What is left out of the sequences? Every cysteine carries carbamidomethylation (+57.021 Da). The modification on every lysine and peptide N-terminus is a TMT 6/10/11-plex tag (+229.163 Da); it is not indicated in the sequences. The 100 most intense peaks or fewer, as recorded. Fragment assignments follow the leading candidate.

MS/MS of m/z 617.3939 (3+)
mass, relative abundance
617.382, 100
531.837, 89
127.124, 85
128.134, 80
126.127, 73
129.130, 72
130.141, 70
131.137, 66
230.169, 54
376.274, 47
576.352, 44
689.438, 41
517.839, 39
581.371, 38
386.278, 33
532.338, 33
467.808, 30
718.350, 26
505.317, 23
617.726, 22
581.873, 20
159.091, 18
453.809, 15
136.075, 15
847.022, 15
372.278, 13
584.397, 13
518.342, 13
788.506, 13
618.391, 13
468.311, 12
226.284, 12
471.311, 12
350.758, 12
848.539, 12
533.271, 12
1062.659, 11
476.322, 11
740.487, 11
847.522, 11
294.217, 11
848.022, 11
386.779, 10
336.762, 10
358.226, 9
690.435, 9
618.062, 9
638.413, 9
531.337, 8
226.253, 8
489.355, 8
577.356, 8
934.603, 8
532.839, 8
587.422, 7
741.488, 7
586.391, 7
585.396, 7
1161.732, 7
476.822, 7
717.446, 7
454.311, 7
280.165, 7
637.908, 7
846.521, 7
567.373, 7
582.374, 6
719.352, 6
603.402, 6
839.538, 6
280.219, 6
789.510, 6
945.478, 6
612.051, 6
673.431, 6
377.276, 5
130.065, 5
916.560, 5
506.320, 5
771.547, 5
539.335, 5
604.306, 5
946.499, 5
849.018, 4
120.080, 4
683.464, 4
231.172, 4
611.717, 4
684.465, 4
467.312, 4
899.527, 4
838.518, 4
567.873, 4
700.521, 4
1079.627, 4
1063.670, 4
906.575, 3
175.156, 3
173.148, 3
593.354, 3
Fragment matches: 126.127 tag reporter, 127.124 tag reporter, 128.134 tag reporter, 129.130 tag reporter, 130.141 tag reporter, 131.137 tag reporter, 136.075 Y immonium, 230.169 intact tag, 231.172 intact tag 13C, 280.165 y3-NH3^2+, 294.217 b1^2+, 350.758 b2^2+, 376.274 y1, 377.276 y1 13C, 386.278 b3^2+, 386.779 b3^2+ 13C, 467.808 b4^2+, 468.311 b4^2+ 13C, 505.317 y2, 506.320 y2 13C, 531.837 b5^2+, 532.338 b5^2+ 13C, 532.839 b5^2+ 13C2, 576.352 y3, 577.356 y3 13C, 581.371 b6^2+, 581.873 b6^2+ 13C, 582.374 b6^2+ 13C2, 587.422 b1, 611.717 parent-NH3^3+, 612.051 parent-NH3^3+ 13C, 637.908 b7^2+, 638.413 b7^2+ 13C, 673.431 b8^2+, 689.438 y4, 690.435 y4 13C, 771.547 b3, 788.506 y5, 789.510 y5 13C, 899.527 y6-NH3, 916.560 y6, 934.603 b4, 1062.659 b5, 1063.670 b5 13C, 1079.627 y7, 1161.732 b6
Interpretation: KLAYQVLAEK - very strong
Mods: only the fixed ones | Calculated mass: 1849.1646 Da | Precursor mass error: -2.5 ppm | Bonds covered: 9 of 9 | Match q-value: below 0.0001 | Protein: Condensin complex subunit 3 (NCAPG, Q9BPX3) | Protein's organism: Homo sapiens

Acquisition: Sample: Homo sapiens. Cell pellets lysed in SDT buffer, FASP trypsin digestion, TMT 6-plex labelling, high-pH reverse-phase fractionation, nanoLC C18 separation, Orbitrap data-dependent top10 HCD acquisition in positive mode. The digestion used trypsin. Fragmentation was carried out by HCD, with Orbitrap Fusion as the instrument.